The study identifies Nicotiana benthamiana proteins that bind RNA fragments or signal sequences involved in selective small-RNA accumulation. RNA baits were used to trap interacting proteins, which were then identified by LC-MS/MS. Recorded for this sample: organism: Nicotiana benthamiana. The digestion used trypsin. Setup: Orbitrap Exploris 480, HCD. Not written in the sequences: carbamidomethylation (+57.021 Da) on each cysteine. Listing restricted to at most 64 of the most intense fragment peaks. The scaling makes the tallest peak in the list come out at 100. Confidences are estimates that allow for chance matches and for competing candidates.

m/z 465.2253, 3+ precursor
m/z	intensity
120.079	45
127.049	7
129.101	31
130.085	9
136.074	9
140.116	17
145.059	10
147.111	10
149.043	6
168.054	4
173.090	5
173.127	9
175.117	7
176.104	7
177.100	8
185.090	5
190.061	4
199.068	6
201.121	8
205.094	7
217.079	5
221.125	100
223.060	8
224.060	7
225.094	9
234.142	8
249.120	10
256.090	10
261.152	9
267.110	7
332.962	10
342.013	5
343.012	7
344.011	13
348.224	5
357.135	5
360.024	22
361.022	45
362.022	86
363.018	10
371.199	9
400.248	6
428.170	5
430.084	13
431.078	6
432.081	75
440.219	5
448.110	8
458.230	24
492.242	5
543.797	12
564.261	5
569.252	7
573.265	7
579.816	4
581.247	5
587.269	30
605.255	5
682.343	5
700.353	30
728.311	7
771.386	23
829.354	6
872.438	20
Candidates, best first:
#1 TFGSETALESHSK | high
Calculated monoisotopic mass: 1392.6521 Da
Mass error: +1.4 ppm
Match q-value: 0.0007
Peak annotations:
y1	147.11
y2	234.14
y3	371.20
y4	458.23
y5	587.27
y6	700.35
y7	771.39
y8	872.44
y11^2	573.27
b2	249.12
y1-H2O	129.10
y1-NH3	130.09
y3-H2O^2	177.10
y4-H2O	440.22
y6-H2O	682.34
y9-H2O^2	492.24
y11-H2O^2	564.26
a2	221.13
imm(F)	120.08